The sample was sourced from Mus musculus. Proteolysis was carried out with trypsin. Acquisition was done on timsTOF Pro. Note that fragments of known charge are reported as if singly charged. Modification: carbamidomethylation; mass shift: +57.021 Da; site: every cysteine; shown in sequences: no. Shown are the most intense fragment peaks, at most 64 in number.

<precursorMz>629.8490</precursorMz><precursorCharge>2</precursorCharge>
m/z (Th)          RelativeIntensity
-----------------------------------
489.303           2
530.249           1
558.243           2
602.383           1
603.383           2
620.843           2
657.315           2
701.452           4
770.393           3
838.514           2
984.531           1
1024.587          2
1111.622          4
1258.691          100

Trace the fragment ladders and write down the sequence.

The precursor ion at m/z 629.8490 carries charge 2+, so its neutral mass is 1257.683 Da.

In the y series, reading runs from the C-terminus and begins at water plus a proton (19.018):
y? 489.303: +470.285 = a gap, left open
y? 602.383: +113.080 = L/I
y? 701.452: +99.069 = V
y? 838.514: +137.062 = H
y? 1024.587: +186.073 = W
y? 1111.622: +87.035 = S
Final y -> MH+: 147.07 = F

b ladder, read from the N-terminal end, beginning with a proton (1.007):
b? 558.243: +557.236 = a gap, left open
b? 657.315: +99.072 = V
b? 770.393: +113.078 = L/I
b? 984.531: +214.138 = a mass that would fit L/I + T
Last b -> MH+ - H2O (whole peptide): 256.15 = a mass that would fit K + Q

These steps get as far as FSWHVL<214.138><256.15>, leaving the gaps open. L is written for L/I.

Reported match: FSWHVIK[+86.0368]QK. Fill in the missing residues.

214.138: K[+86.0368], 214.132 by calculation
256.15: QK, 256.154 by calculation
Total: 1257.687 Da calculated, 1257.683 Da from the precursor.

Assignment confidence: good
Annotation:
mz,ion
489.303,y3
530.249,a4
558.243,b4
602.383,y4
620.843,precursor-H2O 2+
657.315,b5
701.452,y5
770.393,b6
838.514,y6
984.531,b7
1024.587,y7
1111.622,y8
1258.691,precursor